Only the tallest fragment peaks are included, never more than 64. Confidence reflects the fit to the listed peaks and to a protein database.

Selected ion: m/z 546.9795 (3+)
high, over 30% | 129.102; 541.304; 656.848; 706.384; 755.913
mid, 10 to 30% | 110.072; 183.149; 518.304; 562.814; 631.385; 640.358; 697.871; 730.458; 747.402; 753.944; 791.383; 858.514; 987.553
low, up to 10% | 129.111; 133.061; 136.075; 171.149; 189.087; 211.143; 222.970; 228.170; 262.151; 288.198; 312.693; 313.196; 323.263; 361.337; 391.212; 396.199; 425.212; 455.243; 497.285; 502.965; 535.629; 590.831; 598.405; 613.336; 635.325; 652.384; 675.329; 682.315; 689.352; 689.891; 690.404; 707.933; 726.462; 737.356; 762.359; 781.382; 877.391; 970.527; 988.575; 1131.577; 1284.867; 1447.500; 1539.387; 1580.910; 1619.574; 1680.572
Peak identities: 133.061 y1+ | 518.304 y4+ | 631.385 y5+ | 730.458 y6+ | 858.514 y7+ | 987.553 y8+ | 562.814 y9++ | 613.336 y10++ | 656.848 y11++ | 706.384 y12++ | 755.913 y13++ | 228.170 b2+ | 652.384 b6+ | 391.212 b7++ | 455.243 b8++ | 689.891 b12++ | 753.944 b13++ | 970.527 y8-NH3+ | 697.871 y12-NH3++ | 747.402 y13-NH3++ | 211.143 b2-NH3+ | 541.304 prec-NH3+++ | 189.087 internal-ST | 425.212 internal-VSTH | 110.072 immonium H
Rank 1: KVVSTHEQVLRTKN
Confidence: high
Modifications: none
Elemental formula: C70H123N23O22
Theoretical neutral mass: 1637.9213 Da
Share of listed intensity explained: 63%
Cleavages seen: 12 of 13
Protein match: Keratin, type I cytoskeletal 14 (KRT14, P02533)
Location: 459-472
Species: Homo sapiens
Residues the ladder does not order: R11-T12

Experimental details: Material from Homo sapiens was analysed. Fragmentation | HCD.